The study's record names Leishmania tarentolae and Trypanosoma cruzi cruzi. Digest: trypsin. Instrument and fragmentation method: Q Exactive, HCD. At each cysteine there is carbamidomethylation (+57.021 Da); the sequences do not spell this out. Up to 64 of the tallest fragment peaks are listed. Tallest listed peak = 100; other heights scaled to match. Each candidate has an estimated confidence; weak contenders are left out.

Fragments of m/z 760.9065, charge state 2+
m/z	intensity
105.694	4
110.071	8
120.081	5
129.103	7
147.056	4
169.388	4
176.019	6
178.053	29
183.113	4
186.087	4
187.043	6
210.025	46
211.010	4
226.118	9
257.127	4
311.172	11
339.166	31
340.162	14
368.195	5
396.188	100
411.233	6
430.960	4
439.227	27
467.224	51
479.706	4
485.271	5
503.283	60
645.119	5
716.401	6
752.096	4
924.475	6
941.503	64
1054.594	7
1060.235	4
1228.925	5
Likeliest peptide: [Gln->pyro-Glu]-QVGAGAIPQNVPGTTK
Estimated confidence: 0.90
Chemical formula: C66H109N19O22
Calculated mass: 1519.7995 Da
Mass error: -0.7 ppm
Cleavages seen: 6 of 15
Observed mass: 1519.798 Da
Residues whose order the peaks leave open: Q1-A4, P8-Q9, N10-V11, P12-K16
Peak annotations:
y5: 503.283
y7: 716.401
y9: 941.503
y10: 1054.594
b4: 339.166
b5: 396.188
b6: 467.224
y1-H2O: 129.103
y5-H2O: 485.271
y9-NH3: 924.475
a2: 183.113
a4: 311.172
a5: 368.195
a6: 439.227
internal-GAG: 186.087
internal-PQ: 226.118
internal-GAGA: 257.127
internal-PQN: 340.162